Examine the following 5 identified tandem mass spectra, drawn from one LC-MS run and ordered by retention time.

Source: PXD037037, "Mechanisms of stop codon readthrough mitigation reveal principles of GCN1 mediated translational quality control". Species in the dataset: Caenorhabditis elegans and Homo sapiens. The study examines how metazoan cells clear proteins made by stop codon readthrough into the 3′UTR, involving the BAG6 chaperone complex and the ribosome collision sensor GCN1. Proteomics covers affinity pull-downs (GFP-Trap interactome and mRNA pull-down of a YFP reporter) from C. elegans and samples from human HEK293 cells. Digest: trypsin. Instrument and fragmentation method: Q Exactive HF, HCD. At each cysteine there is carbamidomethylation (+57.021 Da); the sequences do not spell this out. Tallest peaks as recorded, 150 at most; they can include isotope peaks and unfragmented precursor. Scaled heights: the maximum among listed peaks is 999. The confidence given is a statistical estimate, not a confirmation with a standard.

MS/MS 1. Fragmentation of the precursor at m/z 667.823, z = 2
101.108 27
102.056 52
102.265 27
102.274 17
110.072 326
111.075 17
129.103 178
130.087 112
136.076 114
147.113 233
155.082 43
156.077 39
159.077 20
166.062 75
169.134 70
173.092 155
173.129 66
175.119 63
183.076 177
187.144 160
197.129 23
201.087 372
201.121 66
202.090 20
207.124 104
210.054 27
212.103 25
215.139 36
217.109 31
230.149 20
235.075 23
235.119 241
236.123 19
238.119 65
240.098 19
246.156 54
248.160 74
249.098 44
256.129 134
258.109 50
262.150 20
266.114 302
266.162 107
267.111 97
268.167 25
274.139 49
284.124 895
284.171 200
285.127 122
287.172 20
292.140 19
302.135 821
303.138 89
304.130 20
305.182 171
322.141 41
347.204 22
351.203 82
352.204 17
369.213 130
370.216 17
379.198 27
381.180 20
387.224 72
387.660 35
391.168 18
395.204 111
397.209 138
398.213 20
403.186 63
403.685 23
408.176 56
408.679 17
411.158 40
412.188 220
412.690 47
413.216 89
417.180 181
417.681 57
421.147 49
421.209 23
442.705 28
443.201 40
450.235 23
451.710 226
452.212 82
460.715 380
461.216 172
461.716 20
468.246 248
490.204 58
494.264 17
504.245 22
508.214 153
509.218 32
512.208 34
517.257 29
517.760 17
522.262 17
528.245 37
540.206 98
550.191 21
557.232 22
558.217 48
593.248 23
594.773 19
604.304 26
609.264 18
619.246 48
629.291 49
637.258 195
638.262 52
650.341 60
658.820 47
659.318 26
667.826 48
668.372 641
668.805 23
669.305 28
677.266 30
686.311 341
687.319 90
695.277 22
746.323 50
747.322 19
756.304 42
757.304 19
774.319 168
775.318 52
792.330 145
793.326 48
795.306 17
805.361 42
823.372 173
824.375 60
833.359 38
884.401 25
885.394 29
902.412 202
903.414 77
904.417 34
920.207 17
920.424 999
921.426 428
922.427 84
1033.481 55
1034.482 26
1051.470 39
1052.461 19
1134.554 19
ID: EATIPHGTDEHK (0.99)
Modifications: none | Protein's organism: Caenorhabditis elegans
Annotated peaks: 101.108: imm(K), 102.056: a_1, 110.072: imm(H), 111.075: imm(H) iso1, 129.103: y_1-18, 130.087: y_1-17, 147.113: y_1, 159.077: int(GT), 173.092: a_2, 183.076: b_2-18, 187.144: int(TI-28), 197.129: int(TI-18), 201.087: b_2, 202.090: b_2 iso1, 207.124: int(PH-28), 215.139: int(TI), 235.119: int(PH), 236.123: int(PH) iso1, 249.098: int(EH-18), 266.162: y_2-18, 267.111: int(EH), 274.139: a_3, 284.124: b_3-18, 284.171: y_2, 285.127: b_3-18 iso1, 292.140: int(PHG), 302.135: b_3, 303.138: b_3 iso1, 395.204: y_3-18, 397.209: b_4-18, 398.213: b_4-18 iso1, 403.186: y_7-18^2, 403.685: y_7-18^2 iso1, 412.188: y_7^2, 412.690: y_7^2 iso1, 413.216: y_3, 451.710: y_8-18^2, 452.212: y_8-18^2 iso1, 460.715: y_8^2, 461.216: y_8^2 iso1, 461.716: y_8^2 iso2, 494.264: b_5-18, 508.214: int(PHGTD), 509.218: int(PHGTD) iso1, 517.257: y_9^2, 517.760: y_9^2 iso1, 528.245: y_4, 594.773: b_11^2, 629.291: y_5, 637.258: int(PHGTDE), 638.262: int(PHGTDE) iso1, 658.820: prec-18^2, 659.318: prec-18^2 iso1, 686.311: y_6, 687.319: y_6 iso1, 805.361: y_7-18, 823.372: y_7, 824.375: y_7 iso1, 902.412: y_8-18, 903.414: y_8-18 iso1, 904.417: y_8-18 iso2, 920.424: y_8, 921.426: y_8 iso1, 922.427: y_8 iso2, 1051.470: b_10, 1134.554: y_10

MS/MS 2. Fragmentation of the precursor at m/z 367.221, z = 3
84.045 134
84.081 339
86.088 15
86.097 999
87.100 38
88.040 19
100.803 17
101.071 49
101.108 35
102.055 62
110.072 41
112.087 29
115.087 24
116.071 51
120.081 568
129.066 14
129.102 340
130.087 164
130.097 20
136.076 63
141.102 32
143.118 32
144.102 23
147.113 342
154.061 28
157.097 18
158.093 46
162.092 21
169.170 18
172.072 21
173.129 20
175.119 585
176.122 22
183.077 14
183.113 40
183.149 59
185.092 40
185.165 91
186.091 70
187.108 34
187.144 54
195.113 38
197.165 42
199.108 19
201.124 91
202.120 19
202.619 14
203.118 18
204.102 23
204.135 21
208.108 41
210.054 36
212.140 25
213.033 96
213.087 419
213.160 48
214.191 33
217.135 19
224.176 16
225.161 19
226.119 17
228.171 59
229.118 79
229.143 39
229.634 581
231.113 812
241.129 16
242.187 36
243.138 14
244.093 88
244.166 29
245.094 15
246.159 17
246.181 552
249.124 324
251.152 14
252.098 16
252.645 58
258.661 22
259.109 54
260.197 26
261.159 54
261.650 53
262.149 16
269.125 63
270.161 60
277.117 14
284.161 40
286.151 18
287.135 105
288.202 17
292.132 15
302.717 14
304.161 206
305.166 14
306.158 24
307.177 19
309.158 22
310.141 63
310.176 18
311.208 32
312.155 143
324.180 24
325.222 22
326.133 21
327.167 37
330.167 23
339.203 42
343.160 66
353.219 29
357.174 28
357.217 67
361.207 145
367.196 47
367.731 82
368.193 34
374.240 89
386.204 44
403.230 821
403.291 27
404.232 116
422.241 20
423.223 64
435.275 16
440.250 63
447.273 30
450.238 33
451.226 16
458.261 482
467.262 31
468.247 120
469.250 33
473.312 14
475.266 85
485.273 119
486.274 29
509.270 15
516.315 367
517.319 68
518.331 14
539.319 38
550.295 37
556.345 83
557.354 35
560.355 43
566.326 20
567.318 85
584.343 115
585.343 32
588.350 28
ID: KLDQVIVER (0.99)
Modifications: none | Protein's organism: Caenorhabditis elegans
Annotated peaks: 84.045: imm(E-18), 84.081: imm(K-17), 86.097: imm(L/I), 87.100: imm(L/I) iso1, 88.040: imm(D), 101.071: imm(Q), 101.108: a_1, 102.055: imm(E), 112.087: imm(R-17), 158.093: y_1-17, 175.119: y_1, 176.122: y_1 iso1, 202.120: y_3^2, 214.191: a_2, 224.176: b_2-18, 225.161: b_2-17, 242.187: b_2, 243.138: b_4^2, 258.661: y_4^2, 284.161: b_5-17^2, 286.151: y_2-18, 287.135: y_2-17, 304.161: y_2, 305.166: y_2 iso1, 339.203: b_3-18, 343.160: int(DQV), 357.174: int(LDQ), 357.217: b_3, 386.204: y_3-17, 403.230: y_3, 404.232: y_3 iso1, 467.262: b_4-18, 468.247: b_4-17, 469.250: b_4-17 iso1, 485.273: b_4, 486.274: b_4 iso1, 516.315: y_4, 517.319: y_4 iso1, 556.345: a_5, 557.354: a_5 iso1, 566.326: b_5-18, 567.318: b_5-17, 584.343: b_5, 585.343: b_5 iso1

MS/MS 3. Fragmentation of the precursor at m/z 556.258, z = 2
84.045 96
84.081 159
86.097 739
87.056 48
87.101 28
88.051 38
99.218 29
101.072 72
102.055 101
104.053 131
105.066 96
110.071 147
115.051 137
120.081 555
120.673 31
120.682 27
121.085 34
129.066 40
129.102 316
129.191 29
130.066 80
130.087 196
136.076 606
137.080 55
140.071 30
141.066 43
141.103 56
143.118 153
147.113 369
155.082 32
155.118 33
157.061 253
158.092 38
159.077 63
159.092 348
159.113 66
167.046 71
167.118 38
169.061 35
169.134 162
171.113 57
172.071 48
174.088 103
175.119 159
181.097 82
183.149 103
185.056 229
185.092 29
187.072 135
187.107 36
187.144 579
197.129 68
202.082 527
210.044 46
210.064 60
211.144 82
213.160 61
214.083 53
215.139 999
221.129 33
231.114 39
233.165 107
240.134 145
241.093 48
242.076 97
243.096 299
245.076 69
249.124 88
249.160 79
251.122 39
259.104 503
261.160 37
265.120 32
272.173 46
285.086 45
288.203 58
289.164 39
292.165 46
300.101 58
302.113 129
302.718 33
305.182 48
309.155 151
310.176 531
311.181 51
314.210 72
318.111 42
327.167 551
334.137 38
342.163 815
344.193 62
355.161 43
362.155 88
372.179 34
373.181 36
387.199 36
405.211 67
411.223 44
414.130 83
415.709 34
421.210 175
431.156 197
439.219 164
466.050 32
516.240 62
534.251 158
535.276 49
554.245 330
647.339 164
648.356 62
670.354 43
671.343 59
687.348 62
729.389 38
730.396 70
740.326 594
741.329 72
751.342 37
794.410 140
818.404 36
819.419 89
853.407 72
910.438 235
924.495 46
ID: SNGLWDEYK (0.99)
Modifications: none
Annotated peaks: 84.045: imm(E-18), 84.081: imm(K-17), 86.097: imm(L/I), 87.056: imm(N), 87.101: imm(L/I) iso1, 102.055: imm(E), 129.102: y_1-18, 130.087: y_1-17, 136.076: imm(Y), 137.080: imm(Y) iso1, 147.113: y_1, 159.092: imm(W), 174.088: a_2, 185.056: b_2-17, 202.082: b_2, 241.093: b_3-18, 242.076: b_3-17, 259.104: b_3, 292.165: y_2-18, 310.176: y_2, 311.181: y_2 iso1, 355.161: b_4-17, 362.155: y_5-17^2, 421.210: y_3-18, 431.156: int(WDE), 439.219: y_3, 554.245: y_4, 740.326: y_5, 741.329: y_5 iso1, 853.407: y_6, 910.438: y_7

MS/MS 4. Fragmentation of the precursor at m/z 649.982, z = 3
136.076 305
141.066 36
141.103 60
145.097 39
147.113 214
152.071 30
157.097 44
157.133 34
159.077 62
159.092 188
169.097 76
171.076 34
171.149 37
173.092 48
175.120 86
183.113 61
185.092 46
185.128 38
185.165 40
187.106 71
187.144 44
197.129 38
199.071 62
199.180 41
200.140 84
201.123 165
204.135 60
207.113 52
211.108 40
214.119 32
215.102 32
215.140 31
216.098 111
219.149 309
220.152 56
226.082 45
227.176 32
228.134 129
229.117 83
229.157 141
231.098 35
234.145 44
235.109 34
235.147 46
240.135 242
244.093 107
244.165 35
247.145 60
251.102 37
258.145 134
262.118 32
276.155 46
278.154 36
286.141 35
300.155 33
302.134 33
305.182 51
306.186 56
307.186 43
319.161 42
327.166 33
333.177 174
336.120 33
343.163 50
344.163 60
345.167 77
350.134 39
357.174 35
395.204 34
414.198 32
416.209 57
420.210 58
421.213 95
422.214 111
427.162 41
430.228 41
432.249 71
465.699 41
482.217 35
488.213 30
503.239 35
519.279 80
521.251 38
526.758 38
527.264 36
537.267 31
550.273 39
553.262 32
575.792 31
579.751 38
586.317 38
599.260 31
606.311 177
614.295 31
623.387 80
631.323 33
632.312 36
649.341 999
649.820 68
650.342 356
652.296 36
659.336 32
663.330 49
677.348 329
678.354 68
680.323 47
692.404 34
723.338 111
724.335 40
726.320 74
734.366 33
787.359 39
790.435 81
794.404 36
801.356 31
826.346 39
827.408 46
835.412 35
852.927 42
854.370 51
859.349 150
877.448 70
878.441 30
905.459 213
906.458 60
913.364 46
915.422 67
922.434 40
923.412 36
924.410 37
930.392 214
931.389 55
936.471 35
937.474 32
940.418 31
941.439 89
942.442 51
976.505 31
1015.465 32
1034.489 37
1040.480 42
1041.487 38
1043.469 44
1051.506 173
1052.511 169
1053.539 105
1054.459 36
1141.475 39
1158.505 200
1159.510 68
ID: NEQDRTDAIDIASSVGEK (0.99)
Modifications: none | Protein's organism: Caenorhabditis elegans
Annotated peaks: 147.113: y_1, 216.098: a_2, 226.082: b_2-18, 244.093: b_2, 258.145: y_2-18, 276.155: y_2, 286.141: int(VGE), 300.155: int(DAI), 333.177: y_3, 432.249: y_4, 465.699: b_8^2, 488.213: int(DRTD), 519.279: y_5, 579.751: b_10^2, 606.311: y_6, 659.336: y_7-18, 677.348: y_7, 678.354: y_7 iso1, 726.320: b_6-18, 790.435: y_8, 852.927: y_16^2, 859.349: b_7, 905.459: y_9, 906.458: y_9 iso1, 913.364: b_8-17, 930.392: b_8, 931.389: b_8 iso1, 1043.469: b_9, 1141.475: b_10-17, 1158.505: b_10, 1159.510: b_10 iso1

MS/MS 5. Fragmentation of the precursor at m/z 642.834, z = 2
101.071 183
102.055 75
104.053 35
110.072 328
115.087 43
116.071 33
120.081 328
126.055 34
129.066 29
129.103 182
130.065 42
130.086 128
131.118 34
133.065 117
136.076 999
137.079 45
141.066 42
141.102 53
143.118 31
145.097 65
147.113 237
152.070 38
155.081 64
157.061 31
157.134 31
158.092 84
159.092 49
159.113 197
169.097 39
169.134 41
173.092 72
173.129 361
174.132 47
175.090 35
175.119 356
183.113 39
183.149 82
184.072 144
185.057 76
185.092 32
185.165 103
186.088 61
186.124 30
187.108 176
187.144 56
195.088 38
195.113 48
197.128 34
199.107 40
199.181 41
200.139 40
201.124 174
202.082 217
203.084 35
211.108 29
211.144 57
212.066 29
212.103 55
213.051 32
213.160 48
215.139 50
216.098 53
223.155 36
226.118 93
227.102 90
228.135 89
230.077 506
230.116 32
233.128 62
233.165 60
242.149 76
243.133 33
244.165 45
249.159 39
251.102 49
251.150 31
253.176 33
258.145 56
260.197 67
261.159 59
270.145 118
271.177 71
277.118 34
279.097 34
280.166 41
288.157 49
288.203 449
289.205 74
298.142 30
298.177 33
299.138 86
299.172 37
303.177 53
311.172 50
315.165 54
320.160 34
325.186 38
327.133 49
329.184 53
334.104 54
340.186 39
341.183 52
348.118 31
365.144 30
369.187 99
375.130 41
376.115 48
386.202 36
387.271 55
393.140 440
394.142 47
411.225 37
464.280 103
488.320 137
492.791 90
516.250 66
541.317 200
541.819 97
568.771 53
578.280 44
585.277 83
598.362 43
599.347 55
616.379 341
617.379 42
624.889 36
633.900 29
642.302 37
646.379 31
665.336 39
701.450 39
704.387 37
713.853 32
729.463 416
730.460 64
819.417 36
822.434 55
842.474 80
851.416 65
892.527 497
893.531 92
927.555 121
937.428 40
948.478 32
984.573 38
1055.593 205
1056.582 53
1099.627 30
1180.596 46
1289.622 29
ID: NDYYIQTVLR (0.99)
Modifications: none | Protein's organism: Caenorhabditis elegans
Annotated peaks: 101.071: imm(Q), 136.076: imm(Y), 137.079: imm(Y) iso1, 158.092: y_1-17, 173.129: int(TV-28), 174.132: int(TV-28) iso1, 175.119: y_1, 183.113: int(TV-18), 185.165: int(VL-28), 201.124: int(TV), 202.082: a_2, 203.084: a_2 iso1, 212.066: b_2-18, 212.103: int(QT-18), 213.051: b_2-17, 213.160: int(VL), 230.077: b_2, 230.116: int(QT), 242.149: int(IQ), 251.102: int(DY-28), 271.177: y_2-17, 279.097: int(DY), 288.203: y_2, 289.205: y_2 iso1, 299.138: int(YY-28), 311.172: int(QTV-18), 327.133: int(YY), 329.184: int(QTV), 365.144: a_3, 375.130: b_3-18, 376.115: b_3-17, 387.271: y_3, 393.140: b_3, 394.142: b_3 iso1, 488.320: y_4, 598.362: y_5-18, 599.347: y_5-17, 616.379: y_5, 617.379: y_5 iso1, 729.463: y_6, 730.460: y_6 iso1, 892.527: y_7, 893.531: y_7 iso1, 1055.593: y_8